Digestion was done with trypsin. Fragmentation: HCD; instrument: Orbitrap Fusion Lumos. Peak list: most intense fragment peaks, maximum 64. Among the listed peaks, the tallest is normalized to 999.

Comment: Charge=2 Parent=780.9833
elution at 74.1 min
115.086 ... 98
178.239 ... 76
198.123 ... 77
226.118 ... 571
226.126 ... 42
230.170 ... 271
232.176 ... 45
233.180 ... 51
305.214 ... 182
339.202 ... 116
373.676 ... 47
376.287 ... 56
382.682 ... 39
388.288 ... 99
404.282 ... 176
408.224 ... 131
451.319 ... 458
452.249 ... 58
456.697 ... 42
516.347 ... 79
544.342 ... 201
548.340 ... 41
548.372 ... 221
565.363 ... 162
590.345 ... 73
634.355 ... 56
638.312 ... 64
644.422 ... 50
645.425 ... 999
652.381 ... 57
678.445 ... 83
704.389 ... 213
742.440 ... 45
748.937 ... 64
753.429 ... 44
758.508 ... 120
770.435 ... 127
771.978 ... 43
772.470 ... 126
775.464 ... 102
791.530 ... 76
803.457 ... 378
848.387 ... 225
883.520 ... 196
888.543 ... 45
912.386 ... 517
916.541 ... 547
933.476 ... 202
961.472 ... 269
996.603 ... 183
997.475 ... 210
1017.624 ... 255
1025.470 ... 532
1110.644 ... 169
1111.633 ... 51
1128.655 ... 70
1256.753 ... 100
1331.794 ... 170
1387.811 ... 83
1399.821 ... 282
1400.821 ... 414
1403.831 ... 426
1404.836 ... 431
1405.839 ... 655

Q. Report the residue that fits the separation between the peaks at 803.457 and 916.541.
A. The gap amounts to 113.084; the matching residue is leucine or isoleucine (L/I) at residue mass 113.084.

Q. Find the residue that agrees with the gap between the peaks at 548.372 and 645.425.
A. The residue mass of proline (P) is 97.053, which matches the gap of 97.053.

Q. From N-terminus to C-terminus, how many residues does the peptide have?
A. The peptide has 9 residues.

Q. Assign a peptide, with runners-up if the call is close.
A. [+304.2071]-VGENVLPPK[+304.2071]
Match confidence: 99%

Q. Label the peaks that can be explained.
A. 305.214 = intact tag | 376.287 = a1 | 404.282 = b1 | 451.319 = y1 | 548.372 = y2 | 590.345 = b3 | 645.425 = y3 | 704.389 = b4 | 758.508 = y4 | 771.978 = precursor-H2O^2+ | 772.470 = precursor-NH3^2+ | 775.464 = a5 | 803.457 = b5 | 888.543 = a6 | 916.541 = b6 | 1110.644 = b8

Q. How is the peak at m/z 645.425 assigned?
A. The identity of the m/z 645.425 peak is y3: the last 3 residues (PPK), charge 1+.

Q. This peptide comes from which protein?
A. Protein PRRC2C (PRRC2C, Q9Y520), residues 1527 to 1535.